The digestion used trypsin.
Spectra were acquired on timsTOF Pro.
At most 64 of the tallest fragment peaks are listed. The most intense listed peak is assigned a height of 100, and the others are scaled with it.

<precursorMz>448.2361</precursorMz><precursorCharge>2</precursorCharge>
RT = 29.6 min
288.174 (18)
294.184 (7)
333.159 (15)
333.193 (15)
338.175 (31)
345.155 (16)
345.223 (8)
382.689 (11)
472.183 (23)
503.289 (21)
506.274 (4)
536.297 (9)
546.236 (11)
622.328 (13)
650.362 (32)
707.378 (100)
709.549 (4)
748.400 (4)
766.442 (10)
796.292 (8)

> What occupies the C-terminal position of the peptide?
Arginine, symbol R.

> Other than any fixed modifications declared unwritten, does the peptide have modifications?
No modifications to list.

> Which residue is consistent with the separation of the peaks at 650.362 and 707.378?
The difference is 57.016, which corresponds to glycine (G), residue mass 57.021.

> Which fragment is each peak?
y3 +ASR at 333.193, y5 +GL at 503.289, y6 +F at 650.362, y7 +G at 707.378

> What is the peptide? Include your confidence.
STGFGLASR
Match probability: 99%
Runners-up: nothing close

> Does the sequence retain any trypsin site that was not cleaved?
There are none.

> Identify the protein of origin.
Enoyl-[acyl-carrier-protein] reductase [NADH] (fabV, A5FE91), residues 49 to 57.

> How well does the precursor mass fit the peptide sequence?
theoretical_mz=448.2352; error=+1.9 ppm.